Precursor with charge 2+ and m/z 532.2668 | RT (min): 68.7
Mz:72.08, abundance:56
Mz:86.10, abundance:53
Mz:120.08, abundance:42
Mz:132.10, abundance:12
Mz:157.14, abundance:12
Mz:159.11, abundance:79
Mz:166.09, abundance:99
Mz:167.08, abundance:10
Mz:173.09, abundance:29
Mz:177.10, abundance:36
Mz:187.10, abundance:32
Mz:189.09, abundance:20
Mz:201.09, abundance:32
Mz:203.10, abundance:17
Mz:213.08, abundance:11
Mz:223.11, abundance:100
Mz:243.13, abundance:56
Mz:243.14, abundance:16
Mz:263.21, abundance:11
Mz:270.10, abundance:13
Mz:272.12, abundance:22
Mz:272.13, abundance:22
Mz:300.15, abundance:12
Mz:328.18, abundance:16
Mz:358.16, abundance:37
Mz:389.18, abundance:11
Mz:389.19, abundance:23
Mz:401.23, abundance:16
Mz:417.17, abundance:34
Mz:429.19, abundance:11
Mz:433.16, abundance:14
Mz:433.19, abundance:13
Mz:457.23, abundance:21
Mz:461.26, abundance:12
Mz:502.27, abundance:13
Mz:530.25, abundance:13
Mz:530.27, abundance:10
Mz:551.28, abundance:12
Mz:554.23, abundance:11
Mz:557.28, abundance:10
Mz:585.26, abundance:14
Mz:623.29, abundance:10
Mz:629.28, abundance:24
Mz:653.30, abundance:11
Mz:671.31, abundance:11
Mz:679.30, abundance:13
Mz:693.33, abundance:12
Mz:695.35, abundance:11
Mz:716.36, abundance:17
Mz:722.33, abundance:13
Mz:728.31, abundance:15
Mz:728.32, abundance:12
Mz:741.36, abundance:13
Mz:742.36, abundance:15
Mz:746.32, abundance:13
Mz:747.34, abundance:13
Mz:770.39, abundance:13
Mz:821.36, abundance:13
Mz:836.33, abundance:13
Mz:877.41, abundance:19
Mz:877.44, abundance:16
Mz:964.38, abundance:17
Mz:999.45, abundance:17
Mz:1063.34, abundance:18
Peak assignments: y(1) +F at 166.09, y(2) +G at 223.11, b(2) +AE at 201.09, b(3) +A at 272.13, b(6) +LED at 629.28, b(7) +L at 742.36, a(2) at 173.09, int DLV at 328.18, int LED at 358.16, int EDLV at 457.23, L/I immonium at 86.10, F immonium at 120.08
Interpretation: AEALEDLVGF 0.99
Modified residues: none
Calculated mass: 1062.5233 Da
Mass error: -4.0 ppm
Share of listed intensity explained: 35%
Bonds covered: 6 of 9
From protein: Proliferation marker protein Ki-67 (MKI67, P46013)
Protein positions: 2431-2440
Protein's organism: Homo sapiens

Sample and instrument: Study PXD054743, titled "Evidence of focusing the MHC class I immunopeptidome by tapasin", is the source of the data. Biological source: Homo sapiens. Sample conditions: strain: LCL 721.220; material: B-lymphoblast cell line; genotype: HLA-B*44:05 W147A mutant with tapasin; extract: MHC class I immunoaffinity purified peptides, acid eluted; fraction: 3. No digest: the peptides were measured without adding a protease. Instrument used: TripleTOF 5600.